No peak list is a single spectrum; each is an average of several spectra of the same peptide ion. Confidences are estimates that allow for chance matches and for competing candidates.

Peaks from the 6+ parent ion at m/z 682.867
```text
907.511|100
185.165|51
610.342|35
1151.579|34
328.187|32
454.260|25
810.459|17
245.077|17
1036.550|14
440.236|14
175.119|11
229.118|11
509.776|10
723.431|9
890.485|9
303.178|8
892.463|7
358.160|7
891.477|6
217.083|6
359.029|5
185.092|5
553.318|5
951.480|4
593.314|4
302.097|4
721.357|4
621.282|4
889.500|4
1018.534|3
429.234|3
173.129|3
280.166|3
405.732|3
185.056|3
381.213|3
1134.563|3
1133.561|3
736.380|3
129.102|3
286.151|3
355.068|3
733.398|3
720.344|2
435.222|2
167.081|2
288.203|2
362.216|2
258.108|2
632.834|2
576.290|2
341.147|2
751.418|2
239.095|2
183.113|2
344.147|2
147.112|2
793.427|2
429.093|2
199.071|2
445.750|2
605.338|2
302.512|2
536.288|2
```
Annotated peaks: 907.511 y8; 610.342 y5; 1151.579 y10; 328.187 internal VLD; 454.260 y8^2; 810.459 y7; 245.077 internal DE; 1036.550 y9; 440.236 y3; 175.119 y1; 229.118 internal LD; 509.776 y9-H2O^2; 723.431 y6; 890.485 y8-NH3; 303.178 y2; 358.160 internal LDE; 891.477 y8-NH3 M+1; 217.083 internal DE-CO; 185.092 internal PS; 553.318 y4; 593.314 y5-NH3; 889.500 y8-H2O; 1018.534 y9-H2O; 405.732 y7^2; 1134.563 y10-NH3; 1133.561 y10-H2O; 286.151 y2-NH3; 167.081 internal PS-H2O; 362.216 y6^2; 258.108 internal GEA; 632.834 y11^2; 576.290 y10^2; 793.427 y7-NH3; 445.750 y8-NH3^2; 605.338 internal PSIGLH; 536.288 y4-NH3
Interpretation: AETLSGGEAQRIRLASQIGAGLVGVMYVLDEPSIGLHQR
Estimated probability: 90%
Chemical formula: C177H295N53O56S | Share of listed intensity explained: 76%

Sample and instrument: The sample derives from Escherichia coli. Fragmentation type: HCD.